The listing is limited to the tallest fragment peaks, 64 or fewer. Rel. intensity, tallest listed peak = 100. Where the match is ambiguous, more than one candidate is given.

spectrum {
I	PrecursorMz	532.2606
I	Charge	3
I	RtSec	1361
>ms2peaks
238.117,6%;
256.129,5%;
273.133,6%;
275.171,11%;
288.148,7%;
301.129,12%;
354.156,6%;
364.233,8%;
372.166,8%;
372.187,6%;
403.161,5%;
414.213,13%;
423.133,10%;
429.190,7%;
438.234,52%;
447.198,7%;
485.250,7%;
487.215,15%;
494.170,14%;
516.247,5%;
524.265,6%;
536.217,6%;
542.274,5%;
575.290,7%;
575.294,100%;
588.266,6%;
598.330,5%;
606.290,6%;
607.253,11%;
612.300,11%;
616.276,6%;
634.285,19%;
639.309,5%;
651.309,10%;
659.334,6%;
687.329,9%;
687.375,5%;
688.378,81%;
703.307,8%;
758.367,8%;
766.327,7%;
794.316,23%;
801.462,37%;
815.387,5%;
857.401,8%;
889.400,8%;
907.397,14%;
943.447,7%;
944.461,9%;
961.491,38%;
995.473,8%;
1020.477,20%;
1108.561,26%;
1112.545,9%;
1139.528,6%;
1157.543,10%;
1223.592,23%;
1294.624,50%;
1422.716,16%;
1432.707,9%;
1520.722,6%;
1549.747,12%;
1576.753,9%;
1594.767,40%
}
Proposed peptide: [+57.0215]-DKADFC[+57.0215]IIHYAGK
Reliability: 75%
Close rivals: DK[+57.0215]ADFC[+57.0215]IIHYAGK (10%)
Fragment matches under the best match: 273.13: int HY-CO | 275.17: y3+ | 288.15: y5++ | 301.13: int HY | 364.23: int IIH | 372.17: int HYA | 372.19: b3+ | 414.21: int IHY | 423.13: int DFC[+57.0215] | 429.19: int HYAG | 438.23: y4+ | 485.25: int IHYA | 487.22: b4+ | 494.17: int ADFC[+57.0215] | 524.27: int C[+57.0215]IIH | 536.22: int DFC[+57.0215]I | 575.29: y5+ | 606.29: a5+ | 612.30: y10++ | 616.28: b5-H2O+ | 634.29: b5+ | 639.31: y11-NH3++ | 688.38: y6+ | 794.32: b6+ | 801.46: y7+ | 907.40: b7+ | 944.46: y8-NH3+ | 961.49: y8+ | 1020.48: b8+ | 1108.56: y9+ | 1139.53: b9-H2O+ | 1157.54: b9+ | 1223.59: y10+ | 1294.62: y11+ | 1422.72: y12+ | 1594.77: p+

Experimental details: This one is from Mus musculus. The sample: material: bone marrow myeloma cells; treatment: immunoprecipitation with anti-YBX1 antibody; extract: YBX1 immunoprecipitate, in-gel trypsin digest. The enzyme used for digestion was trypsin. Tandem mass spectra were obtained on Q Exactive HF by means of CID fragmentation.